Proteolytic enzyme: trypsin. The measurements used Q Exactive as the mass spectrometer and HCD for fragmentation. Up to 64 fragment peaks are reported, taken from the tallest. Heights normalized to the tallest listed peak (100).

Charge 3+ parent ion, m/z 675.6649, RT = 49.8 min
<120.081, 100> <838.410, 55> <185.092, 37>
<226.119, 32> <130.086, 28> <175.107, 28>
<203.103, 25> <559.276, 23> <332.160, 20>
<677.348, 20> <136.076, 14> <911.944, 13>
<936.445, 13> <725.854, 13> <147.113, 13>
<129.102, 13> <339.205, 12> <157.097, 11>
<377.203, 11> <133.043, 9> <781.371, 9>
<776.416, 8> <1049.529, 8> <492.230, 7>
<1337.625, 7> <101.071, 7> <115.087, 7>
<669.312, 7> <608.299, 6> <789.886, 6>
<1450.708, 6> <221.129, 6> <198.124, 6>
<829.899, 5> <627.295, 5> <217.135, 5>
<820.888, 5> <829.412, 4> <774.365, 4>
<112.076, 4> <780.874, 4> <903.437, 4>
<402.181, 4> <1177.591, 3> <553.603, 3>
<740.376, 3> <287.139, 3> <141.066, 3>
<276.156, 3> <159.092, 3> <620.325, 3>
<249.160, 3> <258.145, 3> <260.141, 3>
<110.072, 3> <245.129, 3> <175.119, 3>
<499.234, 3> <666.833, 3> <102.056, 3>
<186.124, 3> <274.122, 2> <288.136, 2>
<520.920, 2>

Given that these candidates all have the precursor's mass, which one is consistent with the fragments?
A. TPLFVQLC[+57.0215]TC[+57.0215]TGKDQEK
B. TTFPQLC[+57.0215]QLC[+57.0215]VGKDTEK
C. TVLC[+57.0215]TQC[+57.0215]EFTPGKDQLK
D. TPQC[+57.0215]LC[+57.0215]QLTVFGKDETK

TTFPQLC[+57.0215]QLC[+57.0215]VGKDTEK, choice B. Matching b and y ions: 2 for A, 18 for B, 3 for C and 5 for D.

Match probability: 0.99
Peak assignments: 101.07 [immonium Q] | 102.06 [immonium E] | 120.08 [immonium F] | 129.10 [y1-H2O] | 130.09 [y1-NH3] | 133.04 [immonium C(cam)] | 147.11 [y1] | 157.10 [VG internal] | 175.11 [a2] | 185.09 [b2-H2O] | 186.12 [GK internal] | 198.12 [PQ-CO internal] | 203.10 [b2] | 217.14 [FP-CO internal] | 226.12 [PQ internal] | 245.13 [FP internal] | 258.15 [y2-H2O] | 274.12 [LC[+57.0215] internal] | 276.16 [y2] | 332.16 [b3-H2O] | 339.21 [PQL internal] | 377.20 [y3] | 402.18 [QLC[+57.0215] internal] | 492.23 [y4] | 499.23 [PQLC[+57.0215] internal] | 559.28 [y14^3+] | 608.30 [y15^3+] | 620.33 [y5] | 627.30 [PQLC[+57.0215]Q internal] | 669.31 [y11^2+] | 677.35 [y6] | 725.85 [y12^2+] | 740.38 [PQLC[+57.0215]QL internal] | 776.42 [y7] | 780.87 [y13-H2O^2+] | 781.37 [y13-NH3^2+] | 789.89 [y13^2+] | 829.41 [y14-H2O^2+] | 829.90 [y14-NH3^2+] | 838.41 [y14^2+] | 903.44 [y15-NH3^2+] | 911.94 [y15^2+] | 936.45 [y8] | 1049.53 [y9] | 1177.59 [y10] | 1337.63 [y11] | 1450.71 [y12]